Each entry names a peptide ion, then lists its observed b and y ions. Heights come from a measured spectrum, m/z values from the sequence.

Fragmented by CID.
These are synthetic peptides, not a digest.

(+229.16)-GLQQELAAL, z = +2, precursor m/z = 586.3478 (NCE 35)
203.139(25)(y2) 400.276(50)(b2) 785.435(25)(b5) 898.520(50)(b6)
969.557(100)(b7)

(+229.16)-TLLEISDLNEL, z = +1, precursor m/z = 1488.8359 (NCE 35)
444.302(5)(b2) 557.386(14)(b3) 686.429(46)(b4) 799.513(41)(b5)
886.545(19)(b6) 1001.572(100)(b7) 1114.656(51)(b8) 1228.699(42)(b9)
1357.741(82)(b10)

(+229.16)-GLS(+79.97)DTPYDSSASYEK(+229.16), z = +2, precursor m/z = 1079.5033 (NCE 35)
376.276(22)(y1) 400.276(6)(b2) 500.761(2)(y7²⁺) 505.318(8)(y2)
558.275(1)(y8²⁺) 639.806(3)(y9²⁺) 668.382(8)(y3) 682.301(25)(b4)
688.333(2)(y10²⁺) 738.856(5)(y11²⁺) 755.414(12)(y4) 783.349(10)(b5)
796.370(4)(y12²⁺) 826.451(10)(y5) 879.869(11)(y13²⁺) 880.401(6)(b6)
913.483(13)(y6) 936.411(9)(y14²⁺) 1000.515(100)(y7) 1043.465(43)(b7)
1115.542(10)(y8) 1158.492(35)(b8) 1245.524(3)(b9) 1278.605(5)(y9)
1332.556(2)(b10) 1375.658(36)(y10) 1403.593(3)(b11) 1476.706(57)(y11)
1490.625(3)(b12) 1591.733(10)(y12) 1653.688(1)(b13) 1758.731(1)(y13)
1782.731(5)(b14)

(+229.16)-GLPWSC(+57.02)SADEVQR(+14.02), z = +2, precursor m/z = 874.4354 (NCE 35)
287.192(15)(b1) 317.193(2)(y2) 400.276(39)(b2) 416.262(9)(y3)
489.719(2)(y8²⁺) 497.328(2)(b3) 545.304(41)(y4) 626.275(3)(y10²⁺)
660.331(8)(y5) 674.801(10)(y11²⁺) 683.408(14)(b4) 731.368(9)(y6)
770.440(10)(b5) 818.400(24)(y7) 930.471(7)(b6) 978.431(8)(y8)
1017.503(5)(b7) 1065.463(19)(y9) 1088.540(8)(b8) 1203.567(47)(b9)
1251.542(8)(y10) 1332.609(20)(b10) 1348.595(100)(y11) 1431.678(11)(b11)
1461.679(3)(y12) 1559.736(13)(b12)

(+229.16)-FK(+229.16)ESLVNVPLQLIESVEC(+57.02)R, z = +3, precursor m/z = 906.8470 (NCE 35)
335.150(5)(y2) 377.239(3)(b1) 432.273(6)(b3²⁺) 464.192(3)(y3)
475.789(5)(b4²⁺) 532.331(8)(b5²⁺) 563.261(3)(y4) 567.285(2)(y9²⁺)
581.865(18)(b6²⁺) 623.827(3)(y10²⁺) 638.887(99)(b7²⁺) 650.293(11)(y5)
672.353(9)(y11²⁺) 688.421(100)(b8²⁺) 721.887(3)(y12²⁺) 734.497(2)(b2)
736.948(15)(b9²⁺) 778.909(2)(y13²⁺) 779.335(16)(y6) 793.490(13)(b10²⁺)
828.443(3)(y14²⁺) 857.519(27)(b11²⁺) 863.539(3)(b3) 884.985(15)(y15²⁺)
892.419(27)(y7) 914.061(6)(b12²⁺) 970.603(12)(b13²⁺) 1005.503(20)(y8)
1035.124(14)(b14²⁺) 1063.655(4)(b5) 1078.640(2)(b15²⁺) 1133.562(10)(y9)
1162.724(7)(b6) 1171.651(2)(y18²⁺) 1192.696(7)(b17²⁺) 1246.646(6)(y10)
1272.711(3)(b18²⁺) 1276.767(11)(b7) 1343.699(81)(y11) 1375.835(29)(b8)
1442.767(3)(y12) 1556.810(5)(y13) 1585.972(2)(b10) 1655.879(2)(y14)
1855.995(1)(y16)

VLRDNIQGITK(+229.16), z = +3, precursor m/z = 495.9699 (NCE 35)
213.160(1)(b2) 239.165(3)(y2²⁺) 242.648(2)(b4²⁺) 295.707(5)(y3²⁺)
299.669(2)(b5²⁺) 324.218(3)(y4²⁺) 356.211(3)(b6²⁺) 369.261(2)(b3)
376.276(44)(y1) 388.247(7)(y5²⁺) 420.240(37)(b7²⁺) 444.789(5)(y6²⁺)
448.751(25)(b8²⁺) 477.323(100)(y2) 484.288(32)(b4) 505.293(28)(b9²⁺)
555.817(35)(b10²⁺) 559.324(2)(y8²⁺) 590.407(5)(y3) 598.331(2)(b5)
637.375(5)(y9²⁺) 647.429(27)(y4) 711.415(11)(b6) 775.488(1)(y5)
839.473(8)(b7) 896.495(9)(b8) 1009.579(1)(b9)

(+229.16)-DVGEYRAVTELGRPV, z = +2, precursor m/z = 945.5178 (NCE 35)
345.197(3)(b1) 444.266(1)(b2) 471.274(2)(y9²⁺) 501.287(1)(b3)
541.346(7)(y5) 630.330(12)(b4) 670.388(2)(y6) 675.349(2)(b10²⁺)
723.889(10)(y13²⁺) 731.891(3)(b11²⁺) 760.401(2)(b12²⁺) 771.436(7)(y7)
773.423(100)(y14²⁺) 838.452(20)(b13²⁺) 870.504(5)(y8) 886.978(4)(b14²⁺)
1260.706(4)(y11) 1349.690(6)(b10)